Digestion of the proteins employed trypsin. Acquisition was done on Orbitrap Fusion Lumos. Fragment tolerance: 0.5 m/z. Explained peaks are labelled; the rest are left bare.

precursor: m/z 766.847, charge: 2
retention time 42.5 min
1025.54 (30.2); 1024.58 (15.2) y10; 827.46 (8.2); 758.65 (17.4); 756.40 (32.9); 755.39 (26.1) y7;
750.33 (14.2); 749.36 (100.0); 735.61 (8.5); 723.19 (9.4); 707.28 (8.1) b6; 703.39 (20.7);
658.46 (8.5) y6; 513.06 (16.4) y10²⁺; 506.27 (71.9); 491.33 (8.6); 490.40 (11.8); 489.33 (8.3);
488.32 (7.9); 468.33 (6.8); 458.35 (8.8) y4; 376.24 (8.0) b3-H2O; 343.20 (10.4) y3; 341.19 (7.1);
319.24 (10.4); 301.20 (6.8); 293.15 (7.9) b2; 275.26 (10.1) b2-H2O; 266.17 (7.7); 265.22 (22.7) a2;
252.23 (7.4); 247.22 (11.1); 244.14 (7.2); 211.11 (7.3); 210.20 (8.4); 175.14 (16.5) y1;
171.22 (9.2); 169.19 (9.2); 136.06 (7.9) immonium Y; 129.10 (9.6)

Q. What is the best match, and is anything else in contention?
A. EYTDPTAPAEDAPR
Confidence: 0.99
Competing matches: none found

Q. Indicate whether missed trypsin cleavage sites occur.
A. Zero missed sites.